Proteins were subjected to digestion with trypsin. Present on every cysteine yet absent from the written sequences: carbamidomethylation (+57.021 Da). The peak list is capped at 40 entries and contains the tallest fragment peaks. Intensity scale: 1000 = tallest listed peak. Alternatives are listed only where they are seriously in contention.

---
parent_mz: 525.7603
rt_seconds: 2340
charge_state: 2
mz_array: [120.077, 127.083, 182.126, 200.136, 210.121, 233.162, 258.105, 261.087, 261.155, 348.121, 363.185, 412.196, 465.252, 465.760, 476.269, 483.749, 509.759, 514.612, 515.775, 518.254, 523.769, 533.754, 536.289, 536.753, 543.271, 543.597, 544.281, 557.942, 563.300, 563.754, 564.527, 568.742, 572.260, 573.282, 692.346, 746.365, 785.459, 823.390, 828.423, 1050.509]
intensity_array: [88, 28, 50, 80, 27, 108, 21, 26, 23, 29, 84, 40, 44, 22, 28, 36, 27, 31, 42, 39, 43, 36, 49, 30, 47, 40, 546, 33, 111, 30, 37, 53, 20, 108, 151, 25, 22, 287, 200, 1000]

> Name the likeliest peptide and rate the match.
QVMESLSEK (confident, 99%)

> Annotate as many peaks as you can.
* 200.136 = a2+
* 210.121 = b2-H2O+
* 348.121 = internal-MES
* 363.185 = y3+
* 412.196 = y7++
* 476.269 = y4+
* 563.300 = y5+
* 692.346 = y6+
* 823.390 = y7+
* 1050.509 = prec+